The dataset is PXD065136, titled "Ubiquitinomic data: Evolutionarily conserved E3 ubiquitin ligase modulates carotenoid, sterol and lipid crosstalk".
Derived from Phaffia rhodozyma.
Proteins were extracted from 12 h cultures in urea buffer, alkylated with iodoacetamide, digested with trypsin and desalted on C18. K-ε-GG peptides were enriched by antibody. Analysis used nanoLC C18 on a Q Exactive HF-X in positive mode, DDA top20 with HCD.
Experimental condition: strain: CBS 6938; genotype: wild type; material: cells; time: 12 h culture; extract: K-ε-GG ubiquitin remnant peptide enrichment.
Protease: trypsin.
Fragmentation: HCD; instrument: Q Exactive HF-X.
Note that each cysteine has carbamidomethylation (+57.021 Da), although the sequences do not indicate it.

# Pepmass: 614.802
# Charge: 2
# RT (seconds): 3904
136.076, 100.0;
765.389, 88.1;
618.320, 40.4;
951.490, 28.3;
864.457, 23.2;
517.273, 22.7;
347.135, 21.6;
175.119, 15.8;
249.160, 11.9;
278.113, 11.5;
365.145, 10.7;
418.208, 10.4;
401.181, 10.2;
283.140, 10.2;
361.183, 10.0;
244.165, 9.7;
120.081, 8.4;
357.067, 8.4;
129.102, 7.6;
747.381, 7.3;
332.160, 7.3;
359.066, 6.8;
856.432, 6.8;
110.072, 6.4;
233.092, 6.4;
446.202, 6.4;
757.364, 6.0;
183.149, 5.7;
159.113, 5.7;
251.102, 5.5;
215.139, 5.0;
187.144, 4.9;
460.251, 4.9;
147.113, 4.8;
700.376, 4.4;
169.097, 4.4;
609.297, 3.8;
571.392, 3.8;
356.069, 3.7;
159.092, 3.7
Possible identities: {"GGYSVFTGVGER": 0.99}
PTMs: none | Explained intensity: 73% | Backbone bonds with an ion: 8 of 11 | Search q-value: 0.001 | Order not fixed by the main ion series: G1-Y3, G10-E11
Identified fragments: 120.081: imm F, 136.076: imm Y, 175.119: y_1+, 233.092: int YS-H2O, 251.102: int YS, 278.113: b_3+, 347.135: b_4-H2O+, 361.183: y_3+, 365.145: b_4+, 446.202: b_5-H2O+, 460.251: y_4+, 517.273: y_5+, 618.320: y_6+, 747.381: y_7-H2O+, 765.389: y_7+, 864.457: y_8+, 951.490: y_9+